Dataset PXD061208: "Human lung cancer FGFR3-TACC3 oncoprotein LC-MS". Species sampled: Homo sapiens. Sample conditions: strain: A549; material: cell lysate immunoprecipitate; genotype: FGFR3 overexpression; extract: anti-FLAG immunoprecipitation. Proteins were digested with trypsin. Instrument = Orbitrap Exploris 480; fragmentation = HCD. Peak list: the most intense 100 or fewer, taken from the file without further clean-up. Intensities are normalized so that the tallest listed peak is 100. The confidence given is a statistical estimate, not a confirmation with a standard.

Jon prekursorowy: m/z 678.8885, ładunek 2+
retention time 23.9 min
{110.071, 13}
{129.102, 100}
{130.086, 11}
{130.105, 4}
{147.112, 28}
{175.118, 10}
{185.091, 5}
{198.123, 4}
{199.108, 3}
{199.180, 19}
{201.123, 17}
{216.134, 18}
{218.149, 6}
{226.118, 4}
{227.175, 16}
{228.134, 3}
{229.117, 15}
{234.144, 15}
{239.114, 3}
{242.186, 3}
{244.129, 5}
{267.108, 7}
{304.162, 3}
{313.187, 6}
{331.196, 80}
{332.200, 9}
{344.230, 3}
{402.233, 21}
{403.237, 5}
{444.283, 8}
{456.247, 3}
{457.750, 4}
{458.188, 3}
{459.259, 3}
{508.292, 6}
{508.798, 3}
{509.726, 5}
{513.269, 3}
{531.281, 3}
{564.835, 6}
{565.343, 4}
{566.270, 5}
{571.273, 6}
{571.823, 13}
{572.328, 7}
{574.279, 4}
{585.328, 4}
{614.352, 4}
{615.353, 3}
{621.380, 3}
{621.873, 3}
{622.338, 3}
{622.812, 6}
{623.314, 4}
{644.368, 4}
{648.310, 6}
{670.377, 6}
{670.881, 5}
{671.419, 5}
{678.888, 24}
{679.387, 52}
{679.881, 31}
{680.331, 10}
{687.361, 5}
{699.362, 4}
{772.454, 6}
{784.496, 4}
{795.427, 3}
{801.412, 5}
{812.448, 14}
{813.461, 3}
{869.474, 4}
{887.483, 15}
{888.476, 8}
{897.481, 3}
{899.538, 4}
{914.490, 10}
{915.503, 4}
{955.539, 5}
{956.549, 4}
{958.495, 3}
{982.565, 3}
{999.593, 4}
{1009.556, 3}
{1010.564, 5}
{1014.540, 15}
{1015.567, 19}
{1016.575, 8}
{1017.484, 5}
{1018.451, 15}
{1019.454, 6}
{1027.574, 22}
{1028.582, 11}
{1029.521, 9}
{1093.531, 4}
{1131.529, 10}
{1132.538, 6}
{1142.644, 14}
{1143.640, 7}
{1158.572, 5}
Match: DLIKDKIEPSAK, probability 99%
Modifications: none
Chemical formula: C60H105N15O20
Share of listed intensity explained: 35%
Backbone bonds with an ion: 10 of 11
Precursor neutral mass: 1355.762 Da
Order not fixed by the main ion series: P9-S10
Peak annotations: 147.11 y1, 218.15 y2, 402.23 y4, 531.28 y5, 644.37 y6, 772.45 y7, 887.48 y8, 1015.57 y9, 508.29 y9++, 564.84 y10++, 621.38 y11++, 229.12 b2, 585.33 b5, 955.54 b8, 129.10 y1-H2O, 130.09 y1-NH3, 513.27 y5-H2O, 869.47 y8-H2O, 201.12 a2, 670.38 precursor-NH3++, 678.89 precursor++, 130.11 y1-H2O M+1, 403.24 y4 M+1, 508.80 y9++ M+1, 670.88 precursor-NH3++ M+1, 956.55 b8 M+1, 1016.58 y9 M+1